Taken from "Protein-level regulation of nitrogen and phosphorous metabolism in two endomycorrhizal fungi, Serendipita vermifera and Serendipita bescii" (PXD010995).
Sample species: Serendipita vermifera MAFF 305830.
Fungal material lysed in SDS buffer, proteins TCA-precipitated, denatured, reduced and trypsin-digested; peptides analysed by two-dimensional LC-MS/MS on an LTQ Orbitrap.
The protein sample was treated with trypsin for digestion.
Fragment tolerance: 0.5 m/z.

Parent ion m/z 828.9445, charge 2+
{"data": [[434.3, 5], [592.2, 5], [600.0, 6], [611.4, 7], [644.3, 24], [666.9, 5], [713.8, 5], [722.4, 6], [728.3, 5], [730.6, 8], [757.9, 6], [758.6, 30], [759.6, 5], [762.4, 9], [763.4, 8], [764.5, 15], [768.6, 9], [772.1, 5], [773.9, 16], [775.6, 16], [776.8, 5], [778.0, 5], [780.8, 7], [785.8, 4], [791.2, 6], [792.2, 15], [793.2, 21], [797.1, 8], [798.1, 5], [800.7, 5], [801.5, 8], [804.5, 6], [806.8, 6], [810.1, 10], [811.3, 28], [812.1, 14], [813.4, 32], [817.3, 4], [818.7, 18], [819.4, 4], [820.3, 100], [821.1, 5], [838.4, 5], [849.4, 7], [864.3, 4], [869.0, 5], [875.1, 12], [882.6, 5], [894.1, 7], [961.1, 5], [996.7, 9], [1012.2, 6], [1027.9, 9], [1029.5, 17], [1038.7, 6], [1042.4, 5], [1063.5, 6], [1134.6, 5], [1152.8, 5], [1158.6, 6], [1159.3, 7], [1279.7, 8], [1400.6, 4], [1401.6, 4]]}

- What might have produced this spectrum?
  QKELESIANPIMQR
Certainty: 99%

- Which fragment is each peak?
  434.3 -> y3, 611.4 -> b5-NH3, 644.3 -> y5, 758.6 -> y6, 759.6 -> y6 isotope, 811.3 -> b7-NH3 or y7-H2O, 820.3 -> p-H2O++, 1029.5 -> y9, 1158.6 -> y10, 1400.6 -> y12, 1401.6 -> y12 isotope

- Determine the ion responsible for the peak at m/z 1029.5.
  The identity of the m/z 1029.5 peak is y9: the last 9 residues (SIANPIMQR), charge 1+.

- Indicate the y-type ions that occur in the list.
  y3, y5, y6, y9, y10 and y12.

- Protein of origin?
  Transcriptional coregulator SSA1 (M408DRAFT_14736, A0A0C2X286), residues 594 to 607.